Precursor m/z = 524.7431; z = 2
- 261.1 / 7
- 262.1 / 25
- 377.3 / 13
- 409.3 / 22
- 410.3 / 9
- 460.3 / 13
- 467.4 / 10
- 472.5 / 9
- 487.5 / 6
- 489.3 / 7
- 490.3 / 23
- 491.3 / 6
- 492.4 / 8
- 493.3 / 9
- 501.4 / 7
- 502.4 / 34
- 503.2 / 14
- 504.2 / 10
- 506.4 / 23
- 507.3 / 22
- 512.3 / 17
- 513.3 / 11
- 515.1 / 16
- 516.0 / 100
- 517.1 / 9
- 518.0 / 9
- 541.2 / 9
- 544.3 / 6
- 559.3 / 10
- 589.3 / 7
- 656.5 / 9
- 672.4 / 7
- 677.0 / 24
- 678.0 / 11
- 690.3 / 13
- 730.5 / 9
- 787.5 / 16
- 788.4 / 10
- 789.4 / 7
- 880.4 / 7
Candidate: DDQTVLDDK - 99%
Chemical formula: C42H69N11O20; Calculated mass: 1047.4720 Da; Matched intensity: 44%; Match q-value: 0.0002; Protein's organism: Ceratopteris richardii; Order taken from the database: D2-Q3, D8-K9
Marked peaks: y2 +DK 262.1 | y3 +D 377.3 | y4 +L 490.3 | y5 +V 589.3 | y6 +T 690.3 | y8 2+ +DQ 467.4 | b4 460.3 | b5 +V 559.3 | b7 +LD 787.5 | b5-H2O 541.2 | parent-H2O 2+ 516.0 | y4 iso1 491.3 | b7 iso1 788.4

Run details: Organism(s): Ceratopteris richardii. Sample details: run type: fraction series; material: frond extract; extract: native extract, size exclusion chromatography. Enzyme used for proteolysis: trypsin. What were the spectra measured on? Orbitrap Fusion. Fragment m/z values are accurate only to about 0.5.